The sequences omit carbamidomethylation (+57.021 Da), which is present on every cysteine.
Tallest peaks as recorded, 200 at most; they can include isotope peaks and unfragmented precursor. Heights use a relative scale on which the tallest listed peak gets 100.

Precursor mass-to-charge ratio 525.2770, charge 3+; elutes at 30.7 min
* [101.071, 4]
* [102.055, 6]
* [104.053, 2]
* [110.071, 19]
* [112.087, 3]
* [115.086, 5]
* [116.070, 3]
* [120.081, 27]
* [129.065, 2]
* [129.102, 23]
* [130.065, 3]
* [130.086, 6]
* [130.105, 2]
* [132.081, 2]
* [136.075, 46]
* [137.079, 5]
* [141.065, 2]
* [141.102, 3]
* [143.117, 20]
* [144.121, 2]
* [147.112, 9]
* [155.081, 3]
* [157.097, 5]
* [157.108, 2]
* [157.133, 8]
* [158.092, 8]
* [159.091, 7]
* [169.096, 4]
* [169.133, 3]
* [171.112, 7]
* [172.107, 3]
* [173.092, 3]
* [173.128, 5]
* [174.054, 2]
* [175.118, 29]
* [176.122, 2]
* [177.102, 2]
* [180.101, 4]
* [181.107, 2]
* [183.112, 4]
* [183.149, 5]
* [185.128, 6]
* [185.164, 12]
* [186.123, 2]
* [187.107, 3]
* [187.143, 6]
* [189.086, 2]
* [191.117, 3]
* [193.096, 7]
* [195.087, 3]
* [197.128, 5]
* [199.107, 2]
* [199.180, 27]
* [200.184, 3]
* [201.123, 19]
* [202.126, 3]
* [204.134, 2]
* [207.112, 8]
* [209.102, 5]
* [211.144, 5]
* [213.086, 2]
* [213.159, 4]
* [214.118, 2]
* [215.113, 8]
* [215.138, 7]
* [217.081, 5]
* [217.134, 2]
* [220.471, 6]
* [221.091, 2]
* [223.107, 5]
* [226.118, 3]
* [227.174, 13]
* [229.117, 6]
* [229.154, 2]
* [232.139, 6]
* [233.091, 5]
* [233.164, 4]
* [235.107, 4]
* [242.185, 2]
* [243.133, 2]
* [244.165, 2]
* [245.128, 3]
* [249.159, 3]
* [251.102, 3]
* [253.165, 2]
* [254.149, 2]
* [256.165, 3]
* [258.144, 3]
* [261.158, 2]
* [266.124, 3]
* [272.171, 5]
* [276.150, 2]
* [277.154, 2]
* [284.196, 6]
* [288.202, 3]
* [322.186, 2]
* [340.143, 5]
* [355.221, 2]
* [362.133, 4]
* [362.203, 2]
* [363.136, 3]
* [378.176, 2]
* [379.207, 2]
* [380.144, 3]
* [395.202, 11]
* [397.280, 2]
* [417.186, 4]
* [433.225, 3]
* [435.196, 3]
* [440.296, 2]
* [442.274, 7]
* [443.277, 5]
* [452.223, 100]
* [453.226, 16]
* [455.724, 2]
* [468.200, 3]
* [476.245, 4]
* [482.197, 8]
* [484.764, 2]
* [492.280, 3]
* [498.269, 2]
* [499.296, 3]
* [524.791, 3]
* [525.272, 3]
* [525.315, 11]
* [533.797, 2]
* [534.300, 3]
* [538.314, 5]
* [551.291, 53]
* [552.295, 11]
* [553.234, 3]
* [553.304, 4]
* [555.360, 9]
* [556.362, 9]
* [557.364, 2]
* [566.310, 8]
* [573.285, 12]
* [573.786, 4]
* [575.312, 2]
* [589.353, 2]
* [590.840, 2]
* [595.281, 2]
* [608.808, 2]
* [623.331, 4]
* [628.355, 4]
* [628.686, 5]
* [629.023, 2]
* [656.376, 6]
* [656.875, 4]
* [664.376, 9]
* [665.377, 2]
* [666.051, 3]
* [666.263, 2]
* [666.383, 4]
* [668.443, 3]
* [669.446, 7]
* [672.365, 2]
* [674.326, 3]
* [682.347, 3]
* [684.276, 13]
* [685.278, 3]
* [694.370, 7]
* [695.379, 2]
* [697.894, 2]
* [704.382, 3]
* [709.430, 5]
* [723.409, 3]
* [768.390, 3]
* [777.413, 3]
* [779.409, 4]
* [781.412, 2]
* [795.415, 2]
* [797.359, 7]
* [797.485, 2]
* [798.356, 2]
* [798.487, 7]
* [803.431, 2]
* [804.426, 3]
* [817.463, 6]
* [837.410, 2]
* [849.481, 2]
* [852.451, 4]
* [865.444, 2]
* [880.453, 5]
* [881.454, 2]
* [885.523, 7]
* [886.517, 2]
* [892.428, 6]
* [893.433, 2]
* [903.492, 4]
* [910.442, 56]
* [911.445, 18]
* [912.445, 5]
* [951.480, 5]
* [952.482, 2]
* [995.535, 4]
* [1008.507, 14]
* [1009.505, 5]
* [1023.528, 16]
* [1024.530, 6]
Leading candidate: LLMAHGATDIVGYGR, probability 99%
Molecular formula: C69H112N20O20S
Calculated monoisotopic mass: 1572.8082 Da
Mass error: +0.6 ppm
Share of listed intensity explained: 58%
Observed mass: 1572.809 Da
Ion assignments:
175.118 → y1
232.139 → y2
395.202 → y3
452.223 → y4
551.291 → y5
276.150 → y5++
664.376 → y6
779.409 → y7
880.453 → y8
951.480 → y9
476.245 → y9++
1008.507 → y10
573.285 → y11++
608.808 → y12++
674.326 → y13++
227.174 → b2
566.310 → b5
623.331 → b6
694.370 → b7
795.415 → b8
910.442 → b9
455.724 → b9++
1023.528 → b10
157.108 → y1-H2O
158.092 → y1-NH3
215.113 → y2-NH3
378.176 → y3-NH3
435.196 → y4-NH3
892.428 → b9-H2O
199.180 → a2
538.314 → a5
995.535 → a10
525.272 → prec+++
101.071 → internal GA-CO
129.065 → internal GA
129.102 → internal VG-CO
155.081 → internal AT-H2O
157.097 → internal VG
173.092 → internal AT
181.107 → internal AH-CO
185.164 → internal IV-CO
189.086 → internal TD-CO
193.096 → internal GY-CO
195.087 → internal HG
201.123 → internal DI-CO
209.102 → internal AH
213.159 → internal IV
217.081 → internal TD
221.091 → internal GY
229.117 → internal DI
266.124 → internal AHG
340.143 → internal MAH
453.226 → internal LMAH
104.053 → imm. M
110.071 → imm. H
112.087 → imm. R-NH3
136.075 → imm. Y
130.105 → internal VG-CO iso1
137.079 → imm. Y iso1
176.122 → y1 iso1
200.184 → a2 iso1
202.126 → internal DI-CO iso1
552.295 → y5 iso1
573.786 → y11++ iso1
665.377 → y6 iso1
695.379 → b7 iso1
881.454 → y8 iso1
893.433 → b9-H2O iso1
911.445 → b9 iso1
912.445 → b9 iso2
952.482 → y9 iso1
1009.505 → y10 iso1
1024.530 → b10 iso1

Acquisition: Proteolysis was carried out with trypsin.